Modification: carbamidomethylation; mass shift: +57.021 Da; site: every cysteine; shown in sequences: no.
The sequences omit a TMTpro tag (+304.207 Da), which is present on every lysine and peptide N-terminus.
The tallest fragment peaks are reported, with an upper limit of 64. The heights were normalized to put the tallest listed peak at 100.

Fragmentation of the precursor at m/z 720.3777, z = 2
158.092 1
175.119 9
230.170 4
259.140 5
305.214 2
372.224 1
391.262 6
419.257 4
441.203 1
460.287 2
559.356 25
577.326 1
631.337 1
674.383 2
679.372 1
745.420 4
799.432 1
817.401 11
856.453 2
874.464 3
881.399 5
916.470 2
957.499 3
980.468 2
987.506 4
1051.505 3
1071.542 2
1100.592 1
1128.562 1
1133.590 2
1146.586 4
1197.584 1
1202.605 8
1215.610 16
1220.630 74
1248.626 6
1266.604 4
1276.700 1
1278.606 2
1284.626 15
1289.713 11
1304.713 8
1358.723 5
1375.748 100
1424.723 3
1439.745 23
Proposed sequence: NM[Oxidation]EADVAITR
Match confidence: 0.99
Competing matches: none
Modifications: oxidation on M2
Theoretical neutral mass: 1438.7411 Da
Mass error: -0.2 ppm
Backbone bonds with an ion: 8 of 9
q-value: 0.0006
From protein: 2-oxoglutarate dehydrogenase complex component E1 (OGDH, A0A9F2NUW0)
Residues: 932-941
What each peak is: 158.092 -> y1-NH3 | 175.119 -> y1 | 259.140 -> y2-NH3 | 305.214 -> intact tag | 372.224 -> y3-NH3 | 391.262 -> a1 | 419.257 -> b1 | 460.287 -> y4 | 559.356 -> y5 | 631.337 -> b3-CH4SO | 674.383 -> y6 | 745.420 -> y7 | 817.401 -> b5-CH4SO | 856.453 -> y8-H2O | 874.464 -> y8 | 881.399 -> b5 | 916.470 -> b6-CH4SO | 957.499 -> y9-CH4SO | 980.468 -> b6 | 987.506 -> b7-CH4SO | 1051.505 -> b7 | 1100.592 -> b8-CH4SO | 1146.586 -> b8-H2O | 1439.745 -> p

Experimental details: The sample originates from Python bivittatus. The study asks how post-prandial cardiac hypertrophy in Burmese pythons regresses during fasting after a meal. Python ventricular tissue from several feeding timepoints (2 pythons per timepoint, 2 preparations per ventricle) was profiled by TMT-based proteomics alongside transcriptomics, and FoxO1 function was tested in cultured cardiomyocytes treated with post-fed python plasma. Experimental condition: material: heart ventricle tissue; mixed: pooled feeding timepoints (TMT multiplex). Protease for the digest: trypsin. The data come from Q Exactive HF-X. Multiply charged fragments may be listed at their singly charged m/z, since the data were charge-deconvoluted.